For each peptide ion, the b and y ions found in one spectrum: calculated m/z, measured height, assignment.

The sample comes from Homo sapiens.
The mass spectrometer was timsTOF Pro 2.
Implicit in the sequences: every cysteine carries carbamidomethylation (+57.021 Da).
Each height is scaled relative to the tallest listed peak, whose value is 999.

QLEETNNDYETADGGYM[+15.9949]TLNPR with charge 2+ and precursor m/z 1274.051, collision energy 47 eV
272.172 999 y2
386.215 679 y3
499.299 164 y4
500.235 369 b4
600.346 82 y5
601.283 524 b5
747.382 557 y6
910.445 344 y7
944.396 761 b8
967.467 393 y8
1024.488 500 y9
1107.459 614 b9
1139.515 287 y10
1210.552 532 y11
1311.600 98 y12
1337.549 614 b11
1408.586 221 b12

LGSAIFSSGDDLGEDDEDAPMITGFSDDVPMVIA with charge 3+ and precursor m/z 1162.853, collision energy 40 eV
203.139 577 y2
530.301 999 y5
589.334 336 b6
676.366 362 b7
763.398 202 b8
935.447 103 b10
946.455 284 y9
1050.474 276 b11
1093.523 103 y10
1150.545 224 y11
1163.558 134 b12
1251.593 142 y12
1464.649 39 b15

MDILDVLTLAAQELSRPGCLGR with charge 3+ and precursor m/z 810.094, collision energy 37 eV
360.159 447 b3
473.243 225 b4
508.277 234 y9 2+
588.270 362 b5
659.329 248 y6
672.346 469 y12 2+
687.338 177 b6
707.865 491 y13 2+
764.407 371 y14 2+
800.422 424 b7
814.930 924 y15 2+
815.430 40 y7
871.473 725 y16 2+
885.477 234 b16 2+
902.463 225 y8
921.007 694 y17 2+
978.520 986 y18 2+
1035.062 999 y19 2+
1091.604 283 y20 2+
1149.118 345 y21 2+

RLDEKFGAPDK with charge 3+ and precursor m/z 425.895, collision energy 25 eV
262.140 305 y2
270.192 345 b2
321.682 298 b5 2+
359.193 999 y3
381.711 156 y7 2+
385.219 850 b3
395.216 381 b6 2+
430.230 236 y4
446.232 363 y8 2+
459.246 251 b8 2+
487.251 465 y5
514.262 552 b4
565.285 305 b10 2+
634.320 378 y6
642.357 592 b5
762.414 120 y7
789.425 73 b6
846.447 113 b7
917.484 91 b8